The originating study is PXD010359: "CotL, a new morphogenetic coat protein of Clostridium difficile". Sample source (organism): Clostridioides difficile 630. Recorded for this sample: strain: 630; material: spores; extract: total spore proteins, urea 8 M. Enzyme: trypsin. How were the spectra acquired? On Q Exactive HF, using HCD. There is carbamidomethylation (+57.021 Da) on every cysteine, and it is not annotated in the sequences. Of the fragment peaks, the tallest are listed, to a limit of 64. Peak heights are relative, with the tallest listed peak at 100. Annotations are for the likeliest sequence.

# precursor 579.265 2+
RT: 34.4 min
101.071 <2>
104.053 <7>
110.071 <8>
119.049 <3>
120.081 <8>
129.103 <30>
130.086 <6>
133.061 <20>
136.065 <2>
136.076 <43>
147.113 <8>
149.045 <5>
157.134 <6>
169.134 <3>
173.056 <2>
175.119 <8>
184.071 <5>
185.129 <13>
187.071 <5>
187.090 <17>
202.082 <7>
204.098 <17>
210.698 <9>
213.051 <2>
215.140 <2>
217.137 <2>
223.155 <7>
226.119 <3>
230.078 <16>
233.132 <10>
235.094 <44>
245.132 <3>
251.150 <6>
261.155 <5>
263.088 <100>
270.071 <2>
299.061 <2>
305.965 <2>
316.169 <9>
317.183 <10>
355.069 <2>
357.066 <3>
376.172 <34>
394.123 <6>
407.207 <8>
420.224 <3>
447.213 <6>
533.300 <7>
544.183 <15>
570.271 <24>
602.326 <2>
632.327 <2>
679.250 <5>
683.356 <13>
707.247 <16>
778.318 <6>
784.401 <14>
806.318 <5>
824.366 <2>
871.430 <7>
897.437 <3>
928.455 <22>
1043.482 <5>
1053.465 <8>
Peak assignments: 175.119 y1+, 407.207 y3+, 570.271 y4+, 683.356 y5+, 784.401 y6+, 871.430 y7+, 928.455 y8+, 1043.482 y9+, 230.078 b2+, 213.051 b2-NH3+, 270.071 b3-NH3+, 202.082 a2+, 104.053 imm(M), 136.076 imm(Y)
Putative peptide: NDGSTLYMTR
Estimated confidence: firm, 99%
PTMs: none; Molecular formula: C47H76N14O18S; Calculated monoisotopic mass: 1156.5183 Da; Protein match: Arginine--tRNA ligase (argS, Q189Q7); Residues: 302-311; Order taken from the database: M8-T9